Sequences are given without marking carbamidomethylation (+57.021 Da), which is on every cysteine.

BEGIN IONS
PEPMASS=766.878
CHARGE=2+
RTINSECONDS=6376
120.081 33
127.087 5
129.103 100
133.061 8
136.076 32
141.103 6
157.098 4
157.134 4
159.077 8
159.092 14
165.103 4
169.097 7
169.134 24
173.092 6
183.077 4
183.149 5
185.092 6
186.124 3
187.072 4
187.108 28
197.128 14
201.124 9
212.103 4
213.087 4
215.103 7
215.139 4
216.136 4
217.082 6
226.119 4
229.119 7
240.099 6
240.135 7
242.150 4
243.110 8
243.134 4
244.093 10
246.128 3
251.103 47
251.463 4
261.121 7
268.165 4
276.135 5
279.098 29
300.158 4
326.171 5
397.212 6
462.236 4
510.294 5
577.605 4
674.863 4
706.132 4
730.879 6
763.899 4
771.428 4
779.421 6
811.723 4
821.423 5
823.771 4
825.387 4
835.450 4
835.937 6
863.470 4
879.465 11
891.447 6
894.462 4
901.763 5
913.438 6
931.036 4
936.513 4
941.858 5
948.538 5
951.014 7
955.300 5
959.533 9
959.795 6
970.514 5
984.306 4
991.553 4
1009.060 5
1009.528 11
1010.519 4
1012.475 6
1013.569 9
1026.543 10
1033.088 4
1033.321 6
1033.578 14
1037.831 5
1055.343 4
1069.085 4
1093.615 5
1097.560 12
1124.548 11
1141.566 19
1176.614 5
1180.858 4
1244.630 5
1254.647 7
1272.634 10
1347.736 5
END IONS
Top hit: DYIDFTRTLFQN (fairly confident)
Chemical formula: C70H101N17O22
Theoretical neutral mass: 1531.7307 Da
Intensity explained: 30%
Backbone bonds with an ion: 7 of 11
Taxon: Trichoplusia ni
Residues whose order the peaks leave open: D1-Y2, T6-T8, L9-F10
Annotation: 251.103 -> a2 | 120.081 -> imm. F | 136.076 -> imm. Y | 279.098 -> b2 | 1141.566 -> y9 | 879.465 -> y7 | 1124.548 -> y9-NH3 | 1026.543 -> y8 | 1272.634 -> b10 | 244.093 -> y2-NH3 | 133.061 -> y1 | 243.110 -> y2-H2O | 261.121 -> y2 | 1254.647 -> y10 | 1012.475 -> b8 | 1244.630 -> a10

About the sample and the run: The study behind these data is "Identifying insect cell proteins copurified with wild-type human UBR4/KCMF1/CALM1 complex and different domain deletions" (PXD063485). The sample comes from Trichoplusia ni. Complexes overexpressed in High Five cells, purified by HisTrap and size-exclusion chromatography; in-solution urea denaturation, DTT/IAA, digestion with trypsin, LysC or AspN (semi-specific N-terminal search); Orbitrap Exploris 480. Sample conditions: strain: High Five cells; material: purified recombinant human UBR4/KCMF1/CALM1 complex with copurified insect proteins; extract: HisTrap affinity and size-exclusion purification. The proteins underwent Asp-N digestion. Data were collected with HCD fragmentation on Orbitrap Exploris 480.